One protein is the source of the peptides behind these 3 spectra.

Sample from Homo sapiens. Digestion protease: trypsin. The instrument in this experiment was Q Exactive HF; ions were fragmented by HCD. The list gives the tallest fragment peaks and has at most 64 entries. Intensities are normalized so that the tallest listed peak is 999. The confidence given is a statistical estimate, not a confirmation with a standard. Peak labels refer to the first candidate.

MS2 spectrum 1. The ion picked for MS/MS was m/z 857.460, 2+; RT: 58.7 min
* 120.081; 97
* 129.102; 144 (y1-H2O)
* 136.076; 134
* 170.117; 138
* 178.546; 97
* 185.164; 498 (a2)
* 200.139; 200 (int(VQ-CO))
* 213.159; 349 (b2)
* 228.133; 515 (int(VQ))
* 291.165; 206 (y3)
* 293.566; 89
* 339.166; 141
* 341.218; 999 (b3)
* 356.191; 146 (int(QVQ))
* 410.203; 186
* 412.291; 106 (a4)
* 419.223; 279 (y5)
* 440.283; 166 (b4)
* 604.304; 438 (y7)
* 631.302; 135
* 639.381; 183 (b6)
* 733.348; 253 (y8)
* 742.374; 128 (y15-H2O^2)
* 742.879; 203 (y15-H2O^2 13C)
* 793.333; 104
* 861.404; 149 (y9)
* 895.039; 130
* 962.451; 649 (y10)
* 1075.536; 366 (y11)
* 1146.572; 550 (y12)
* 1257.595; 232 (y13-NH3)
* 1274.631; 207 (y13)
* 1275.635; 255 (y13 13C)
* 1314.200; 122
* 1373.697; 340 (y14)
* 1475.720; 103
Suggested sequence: LVQVQALTQEGQGAGSK
Assignment confidence: high

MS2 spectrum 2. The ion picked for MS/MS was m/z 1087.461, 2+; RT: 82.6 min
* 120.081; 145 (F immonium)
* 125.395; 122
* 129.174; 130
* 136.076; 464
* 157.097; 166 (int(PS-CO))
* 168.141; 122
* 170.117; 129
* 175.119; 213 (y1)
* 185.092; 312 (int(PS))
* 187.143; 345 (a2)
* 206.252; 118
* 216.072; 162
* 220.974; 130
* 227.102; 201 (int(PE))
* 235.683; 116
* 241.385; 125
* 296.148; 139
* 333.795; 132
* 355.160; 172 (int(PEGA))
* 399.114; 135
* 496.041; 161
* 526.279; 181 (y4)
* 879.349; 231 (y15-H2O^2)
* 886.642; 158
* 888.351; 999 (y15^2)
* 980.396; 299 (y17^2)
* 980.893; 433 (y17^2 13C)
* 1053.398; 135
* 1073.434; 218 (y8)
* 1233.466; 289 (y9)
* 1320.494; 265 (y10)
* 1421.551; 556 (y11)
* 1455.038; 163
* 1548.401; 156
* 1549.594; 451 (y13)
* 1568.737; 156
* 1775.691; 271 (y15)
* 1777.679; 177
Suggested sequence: TLPSPEGATSC[+57.0215]EC[+57.0215]EEGFFR
Assignment confidence: high

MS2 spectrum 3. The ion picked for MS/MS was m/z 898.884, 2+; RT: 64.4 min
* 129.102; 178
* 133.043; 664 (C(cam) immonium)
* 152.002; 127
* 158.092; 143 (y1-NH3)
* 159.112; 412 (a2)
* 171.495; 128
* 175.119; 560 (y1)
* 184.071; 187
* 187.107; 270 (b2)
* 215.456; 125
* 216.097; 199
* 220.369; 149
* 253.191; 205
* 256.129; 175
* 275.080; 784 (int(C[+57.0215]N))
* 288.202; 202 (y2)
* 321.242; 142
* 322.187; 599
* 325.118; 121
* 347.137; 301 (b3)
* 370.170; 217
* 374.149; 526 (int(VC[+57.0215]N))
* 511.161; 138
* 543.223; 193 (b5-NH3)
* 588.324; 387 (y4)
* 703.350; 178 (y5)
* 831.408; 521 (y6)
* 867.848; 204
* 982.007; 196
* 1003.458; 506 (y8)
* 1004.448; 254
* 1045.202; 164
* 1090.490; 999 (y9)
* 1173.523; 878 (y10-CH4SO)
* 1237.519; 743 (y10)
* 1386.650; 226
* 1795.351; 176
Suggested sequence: SVC[+57.0215]NVM[+15.9949]SGDQDNWLR
Assignment confidence: high

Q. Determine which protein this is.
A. Ephrin type-A receptor 2 (EPHA2, P29317).

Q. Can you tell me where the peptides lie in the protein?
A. SVCNVMSGDQDNWLR (68-82), TLPSPEGATSCECEEGFFR (297-315), LVQVQALTQEGQGAGSK (504-520).

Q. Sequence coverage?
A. A total of 51 of 976 residues (5%).